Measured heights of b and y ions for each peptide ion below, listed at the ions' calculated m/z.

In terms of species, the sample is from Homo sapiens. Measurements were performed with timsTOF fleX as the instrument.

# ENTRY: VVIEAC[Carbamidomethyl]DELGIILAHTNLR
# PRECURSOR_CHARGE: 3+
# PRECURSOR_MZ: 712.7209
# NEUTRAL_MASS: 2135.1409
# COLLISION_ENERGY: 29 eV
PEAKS
402.25 [10] [y(3)]
512.31 [39] [b(5)]
610.88 [72] [y(11)^2]
640.35 [25] [y(5)]
711.39 [95] [y(6)]
732.91 [78] [y(13)^2]
787.37 [51] [b(7)]
812.93 [27] [y(14)^2]
824.47 [43] [y(7)]
848.45 [100] [y(15)^2]
912.97 [79] [y(16)^2]
937.56 [65] [y(8)]
969.51 [72] [y(17)^2]
1019.04 [55] [y(18)^2]
1107.66 [62] [y(10)]

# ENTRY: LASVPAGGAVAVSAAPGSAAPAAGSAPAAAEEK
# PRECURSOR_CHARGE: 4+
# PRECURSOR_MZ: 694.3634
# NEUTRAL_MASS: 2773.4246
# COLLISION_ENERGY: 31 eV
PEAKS
358.18 [75] [y(7)^2]
371.23 [78] [b(4)]
465.73 [98] [y(10)^2]
468.28 [57] [b(5)]
476.24 [25] [y(4)]
585.29 [55] [y(13)^2]
653.36 [9] [b(8)]
715.36 [100] [y(7)]
724.40 [46] [b(9)]
776.88 [72] [y(18)^2]
786.40 [53] [y(8)]
823.47 [48] [b(10)]
847.92 [84] [y(20)^2]
873.43 [50] [y(9)]
894.50 [47] [b(11)]
930.45 [57] [y(10)]
1001.49 [23] [y(11)]
1072.53 [64] [y(12)]
1169.58 [39] [y(13)]

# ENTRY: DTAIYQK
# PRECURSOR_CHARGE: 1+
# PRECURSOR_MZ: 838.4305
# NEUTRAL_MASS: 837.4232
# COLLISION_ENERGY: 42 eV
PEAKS
275.17 [51] [y(2)]
288.12 [72] [b(3)]
401.20 [100] [b(4)]
438.23 [84] [y(3)]
551.32 [23] [y(4)]
564.27 [59] [b(5)]
622.36 [42] [y(5)]
692.33 [45] [b(6)]
723.40 [56] [y(6)]

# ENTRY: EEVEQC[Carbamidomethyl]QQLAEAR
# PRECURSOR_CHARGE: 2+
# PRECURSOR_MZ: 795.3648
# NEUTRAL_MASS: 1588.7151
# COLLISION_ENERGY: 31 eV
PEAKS
246.16 [68] [y(2)]
259.09 [55] [b(2)]
358.16 [52] [b(3)]
375.20 [100] [y(3)]
446.24 [58] [y(4)]
487.20 [20] [b(4)]
559.32 [60] [y(5)]
615.26 [45] [b(5)]
687.38 [45] [y(6)]
775.29 [44] [b(6)]
815.44 [38] [y(7)]
903.35 [26] [b(7)]
975.47 [42] [y(8)]
1031.41 [57] [b(8)]
1103.53 [31] [y(9)]
1144.49 [44] [b(9)]
1215.53 [41] [b(10)]

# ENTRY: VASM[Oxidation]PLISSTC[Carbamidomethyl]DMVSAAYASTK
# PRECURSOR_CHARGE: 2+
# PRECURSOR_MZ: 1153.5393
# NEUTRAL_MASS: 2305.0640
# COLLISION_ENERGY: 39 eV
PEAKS
405.18 [100] [b(4)]
569.29 [48] [y(5)]
728.40 [65] [b(7)]
798.40 [44] [y(8)]
815.43 [47] [b(8)]
1003.51 [96] [b(10)]
1143.54 [9] [y(11)]
1578.68 [41] [y(15)]

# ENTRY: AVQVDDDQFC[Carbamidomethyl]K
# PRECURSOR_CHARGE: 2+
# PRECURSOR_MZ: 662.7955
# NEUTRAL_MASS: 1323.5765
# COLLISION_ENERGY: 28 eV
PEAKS
454.21 [32] [y(3)]
697.30 [96] [y(5)]
927.35 [100] [y(7)]
1018.45 [81] [b(9)]
1026.42 [88] [y(8)]
1154.48 [76] [y(9)]

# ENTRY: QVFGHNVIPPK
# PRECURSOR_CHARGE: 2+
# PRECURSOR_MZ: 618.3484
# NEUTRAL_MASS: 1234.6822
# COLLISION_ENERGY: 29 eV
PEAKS
341.22 [83] [y(3)]
375.20 [90] [b(3)]
569.28 [97] [b(5)]
667.41 [49] [y(6)]
683.33 [55] [b(6)]
782.39 [86] [b(7)]
804.47 [74] [y(7)]
861.49 [25] [y(8)]
895.48 [60] [b(8)]
1008.56 [100] [y(9)]